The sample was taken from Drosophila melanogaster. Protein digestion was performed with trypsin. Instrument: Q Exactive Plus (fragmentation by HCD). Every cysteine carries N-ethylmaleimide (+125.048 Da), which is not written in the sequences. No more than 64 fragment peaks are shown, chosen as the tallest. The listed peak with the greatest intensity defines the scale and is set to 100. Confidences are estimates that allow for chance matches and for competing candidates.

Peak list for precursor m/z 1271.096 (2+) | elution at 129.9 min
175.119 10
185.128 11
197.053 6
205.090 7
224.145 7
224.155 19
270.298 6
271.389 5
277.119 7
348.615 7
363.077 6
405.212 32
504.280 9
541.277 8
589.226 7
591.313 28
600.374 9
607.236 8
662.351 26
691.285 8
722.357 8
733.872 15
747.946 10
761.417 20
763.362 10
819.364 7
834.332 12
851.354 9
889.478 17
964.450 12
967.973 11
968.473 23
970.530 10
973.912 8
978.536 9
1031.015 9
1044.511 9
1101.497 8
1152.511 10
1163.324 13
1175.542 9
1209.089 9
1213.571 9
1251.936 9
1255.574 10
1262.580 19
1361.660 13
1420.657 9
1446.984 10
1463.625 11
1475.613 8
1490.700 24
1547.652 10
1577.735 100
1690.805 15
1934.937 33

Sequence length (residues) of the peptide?
Residue count: 22.

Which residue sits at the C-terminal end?
R (arginine).

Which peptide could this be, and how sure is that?
FEESNPFISEDEDIQVASVGYR[Label:13C(6)15N(4)]
Assignment confidence: 99%

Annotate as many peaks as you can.
185.128	y1
277.119	b2
405.212	y3
504.280	y4
589.226	b5-H2O
591.313	y5
607.236	b5
662.351	y6
761.417	y7
834.332	b7-NH3
851.354	b7
889.478	y8
964.450	b8
967.973	y17++
968.473	y17++ isotope
1262.580	prec-NH3++
1361.660	y12
1490.700	y13
1577.735	y14
1690.805	y15
1934.937	y17

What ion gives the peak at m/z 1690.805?
m/z 1690.805 is identified as y15, representing the last 15 residues (ISEDEDIQVASVGYR), charge 1+.